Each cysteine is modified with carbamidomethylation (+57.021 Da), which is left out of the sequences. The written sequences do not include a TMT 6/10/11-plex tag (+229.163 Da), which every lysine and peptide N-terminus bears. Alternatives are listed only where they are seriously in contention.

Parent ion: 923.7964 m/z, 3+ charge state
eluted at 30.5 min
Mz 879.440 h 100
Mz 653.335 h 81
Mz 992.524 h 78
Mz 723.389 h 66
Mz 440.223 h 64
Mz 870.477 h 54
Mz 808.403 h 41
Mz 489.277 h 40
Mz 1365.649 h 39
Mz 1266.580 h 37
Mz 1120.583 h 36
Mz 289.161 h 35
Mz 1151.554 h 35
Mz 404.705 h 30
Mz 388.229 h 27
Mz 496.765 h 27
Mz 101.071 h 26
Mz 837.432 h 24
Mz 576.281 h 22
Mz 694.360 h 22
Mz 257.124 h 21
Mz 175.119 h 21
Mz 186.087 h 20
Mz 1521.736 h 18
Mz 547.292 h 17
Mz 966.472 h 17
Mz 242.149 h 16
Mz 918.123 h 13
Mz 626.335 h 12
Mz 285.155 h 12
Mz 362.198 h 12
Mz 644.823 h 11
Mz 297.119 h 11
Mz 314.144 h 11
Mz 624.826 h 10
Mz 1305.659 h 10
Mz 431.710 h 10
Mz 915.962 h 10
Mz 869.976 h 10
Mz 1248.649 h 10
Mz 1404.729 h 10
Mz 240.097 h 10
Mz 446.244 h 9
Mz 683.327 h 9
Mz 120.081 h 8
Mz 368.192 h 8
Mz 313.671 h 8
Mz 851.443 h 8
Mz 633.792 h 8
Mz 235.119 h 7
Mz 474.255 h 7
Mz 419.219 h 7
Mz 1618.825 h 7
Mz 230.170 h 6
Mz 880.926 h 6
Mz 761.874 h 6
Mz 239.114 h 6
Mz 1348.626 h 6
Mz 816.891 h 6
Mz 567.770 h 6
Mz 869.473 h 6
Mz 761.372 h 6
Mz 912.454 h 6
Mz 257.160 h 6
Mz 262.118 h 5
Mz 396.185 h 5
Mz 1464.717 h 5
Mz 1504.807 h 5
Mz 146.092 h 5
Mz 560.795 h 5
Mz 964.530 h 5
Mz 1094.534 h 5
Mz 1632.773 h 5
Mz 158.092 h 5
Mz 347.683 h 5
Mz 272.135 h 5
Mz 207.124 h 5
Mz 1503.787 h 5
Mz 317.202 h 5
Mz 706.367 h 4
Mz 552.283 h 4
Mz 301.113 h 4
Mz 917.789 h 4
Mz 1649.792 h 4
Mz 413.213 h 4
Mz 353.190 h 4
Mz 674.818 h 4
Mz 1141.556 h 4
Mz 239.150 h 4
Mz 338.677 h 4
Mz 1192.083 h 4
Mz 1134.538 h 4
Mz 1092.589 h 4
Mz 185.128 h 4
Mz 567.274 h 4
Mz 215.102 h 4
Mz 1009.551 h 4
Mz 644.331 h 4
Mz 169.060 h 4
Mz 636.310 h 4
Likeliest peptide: SETFNALQQGVVDGQENPHTVNR
Conf.: very high, 99%
Monoisotopic mass: 2768.3681 Da
Precursor error: -0.3 ppm
Matched intensity: 72%
Bonds covered: 22 of 22
Observed mass: 2768.367 Da
Specificity: one end was not made by the enzyme
Peaks accounted for: 101.071 imm(Q) | 120.081 imm(F) | 158.092 y1-NH3 | 175.119 y1 | 185.128 internal-AL | 186.087 internal-NA | 207.124 internal-PH-CO | 215.102 internal-VD | 230.170 intact tag | 235.119 internal-PH | 239.114 internal-HT | 242.149 internal-LQ | 257.124 internal-QQ | 262.118 internal-FN | 272.135 y2-NH3 | 285.155 internal-QGV | 289.161 y2 | 301.113 internal-DGQ | 313.671 y5²⁺ | 314.144 internal-QQG | 317.202 b1 | 353.190 y6-H2O²⁺ | 362.198 y6²⁺ | 388.229 y3 | 413.213 internal-QQGV | 419.219 y7²⁺ | 446.244 b2 | 489.277 y4 | 547.292 b3 | 567.274 y10-H2O²⁺ | 567.770 y10-NH3²⁺ | 576.281 y10²⁺ | 626.335 y5 | 633.792 y11²⁺ | 674.818 y12-NH3²⁺ | 683.327 y12²⁺ | 694.360 b4 | 706.367 y6-NH3 | 723.389 y6 | 761.372 y14²⁺ | 761.874 y14²⁺+i | 808.403 b5 | 816.891 y15-NH3²⁺ | 837.432 y7 | 851.443 a6 | 879.440 b6 | 880.926 y16-NH3²⁺ | 917.789 prec-H2O³⁺ | 918.123 prec-NH3³⁺ | 964.530 a7 | 966.472 y8 | 992.524 b7 | 1092.589 a8 | 1094.534 y9 | 1120.583 b8 | 1151.554 y10 | 1248.649 b9 | 1266.580 y11 | 1305.659 b10 | 1348.626 y12-NH3 | 1365.649 y12 | 1404.729 b11 | 1464.717 y13 | 1503.787 b12 | 1521.736 y14 | 1618.825 b13 | 1632.773 y15-NH3 | 1649.792 y15

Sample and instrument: Material from Oceanidesulfovibrio marinus was analysed. Cells lysed by sonication in 8 M urea; reduced, alkylated, trypsin digested; TMT labelled, pooled; high-pH reverse-phase fractionation; nanoLC-MS/MS on Q Exactive Plus, NSI positive mode, data-dependent acquisition. The sample: run type: fraction series; strain: CS1; material: cells. The digestion used trypsin. The peptide ions were fragmented by HCD; the mass spectrometer was Q Exactive Plus.